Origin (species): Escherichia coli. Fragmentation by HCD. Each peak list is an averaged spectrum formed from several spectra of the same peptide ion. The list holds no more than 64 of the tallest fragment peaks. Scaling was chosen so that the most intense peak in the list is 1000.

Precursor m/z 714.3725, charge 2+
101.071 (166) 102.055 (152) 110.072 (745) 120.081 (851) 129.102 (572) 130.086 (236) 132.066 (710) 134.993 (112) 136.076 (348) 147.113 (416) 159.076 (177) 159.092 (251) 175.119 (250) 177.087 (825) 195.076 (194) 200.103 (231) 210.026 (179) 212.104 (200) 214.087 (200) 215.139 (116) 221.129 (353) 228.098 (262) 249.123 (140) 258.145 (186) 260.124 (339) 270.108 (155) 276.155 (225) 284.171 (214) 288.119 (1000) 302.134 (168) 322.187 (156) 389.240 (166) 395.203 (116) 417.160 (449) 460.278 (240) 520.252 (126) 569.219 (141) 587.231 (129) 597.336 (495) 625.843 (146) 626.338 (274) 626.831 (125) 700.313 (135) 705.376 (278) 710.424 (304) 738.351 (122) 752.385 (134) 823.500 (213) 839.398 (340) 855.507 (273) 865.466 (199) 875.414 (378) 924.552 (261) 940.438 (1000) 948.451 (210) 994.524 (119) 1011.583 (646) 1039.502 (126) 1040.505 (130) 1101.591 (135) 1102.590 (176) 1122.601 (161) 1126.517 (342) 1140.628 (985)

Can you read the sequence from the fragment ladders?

The precursor m/z of 714.3725 at charge 2+ translates to a neutral mass of 1426.730 Da.

y series, C-terminal residue first, counted from water plus a proton (19.018):
y1 147.113: +128.095 = K
y2 276.155: +129.042 = E
y3 389.240: +113.085 = L/I
y4 460.278: +71.038 = A
y5 597.336: +137.058 = H
y6 710.424: +113.088 = L/I
y7 823.500: +113.076 = L/I
y8 924.552: +101.052 = T
y9 1011.583: +87.031 = S
y10 1140.628: +129.045 = E
Taking the last y ion from MH+ leaves 287.11 = a gap (could be T + W, in either order)

b ladder, read from the N-terminal end, beginning with a proton (1.007):
b2 288.119: +287.112 = a gap (could be T + W, in either order)
b3 417.160: +129.041 = E
b(n) 1039.502: +622.342 = unidentified residues
Step from the last b ion to MH+ less water: 370.23 = unidentified residues

Result: <gap 287.112>ESTLLHALEK, incomplete where a mass is shown. Read L as L or I.

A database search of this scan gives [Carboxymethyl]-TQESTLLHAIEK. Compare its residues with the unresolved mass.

287.112 Da is [Carboxymethyl]-TQ, whose residues add up to 287.112.
The whole peptide comes to 1426.730 Da, against 1426.730 measured.

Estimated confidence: 0.99
Explained peaks: 288.119 [b2], 1140.628 [y10], 110.072 [Imm-H], 132.066 [a1], 1011.583 [y9], 129.102 [y1-H2O], 597.336 [y5], 417.160 [b3], 147.113 [y1], 260.124 [a2], 710.424 [y6], 705.376 [p-H2O^2], 626.338 [y11-NH3^2], 924.552 [y8], 460.278 [y4], 130.086 [y1-NH3], 276.155 [y2], 823.500 [y7], 258.145 [y2-H2O], 101.071 [Imm-Q], 389.240 [y3], 1122.601 [y10-H2O], 322.187 [internal LHA], 270.108 [b2-H2O], 102.055 [Imm-E], 625.843 [y11-H2O^2], 700.313 [b6-H2O], 1040.505 [b9 13C], 587.231 [b5-H2O], 1039.502 [b9], 520.252 [b9^2], 626.831 [y11-NH3^2 13C], 215.139 [internal TL]